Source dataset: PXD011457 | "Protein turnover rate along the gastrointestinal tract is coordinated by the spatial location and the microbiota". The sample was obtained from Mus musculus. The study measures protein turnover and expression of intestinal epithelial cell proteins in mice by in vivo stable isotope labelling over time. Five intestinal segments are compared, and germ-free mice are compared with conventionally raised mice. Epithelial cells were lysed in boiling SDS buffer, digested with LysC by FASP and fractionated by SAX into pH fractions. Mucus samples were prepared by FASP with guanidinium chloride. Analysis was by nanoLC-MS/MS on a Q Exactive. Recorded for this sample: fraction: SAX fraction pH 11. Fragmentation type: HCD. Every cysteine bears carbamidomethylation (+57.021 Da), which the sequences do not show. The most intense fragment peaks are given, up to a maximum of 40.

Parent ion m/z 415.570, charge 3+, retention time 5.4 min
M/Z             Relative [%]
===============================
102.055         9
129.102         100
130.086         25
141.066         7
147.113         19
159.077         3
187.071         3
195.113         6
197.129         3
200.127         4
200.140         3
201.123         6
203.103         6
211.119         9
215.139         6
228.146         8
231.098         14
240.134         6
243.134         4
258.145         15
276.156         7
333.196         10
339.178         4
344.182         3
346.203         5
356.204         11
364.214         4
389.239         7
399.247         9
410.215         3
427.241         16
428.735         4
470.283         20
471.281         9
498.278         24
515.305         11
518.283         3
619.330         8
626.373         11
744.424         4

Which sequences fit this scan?
* ARQAAKTEIEK - 99%

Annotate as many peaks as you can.
147.113 (y1+) | 276.156 (y2+) | 389.239 (y3+) | 518.283 (y4+) | 619.330 (y5+) | 228.146 (b2+) | 356.204 (b3+) | 427.241 (b4+) | 498.278 (b5+) | 626.373 (b6+) | 364.214 (b7++) | 428.735 (b8++) | 129.102 (y1-H2O+) | 130.086 (y1-NH3+) | 258.145 (y2-H2O+) | 211.119 (b2-NH3+) | 339.178 (b3-NH3+) | 410.215 (b4-NH3+) | 399.247 (a4+) | 470.283 (a5+) | 200.140 (internal AK) | 203.103 (internal TE-CO) | 215.139 (internal EI-CO) | 231.098 (internal TE) | 243.134 (internal EI) | 344.182 (internal TEI) | 102.055 (Imm-E)

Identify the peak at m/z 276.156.
Identity of m/z 276.156: y2+ - the last 2 residues (EK), charge 1+.

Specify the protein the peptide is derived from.
Proteasome subunit alpha type-3 (Psma3, O70435), residues 169 to 179.

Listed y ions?
y1, y2, y3, y4 and y5.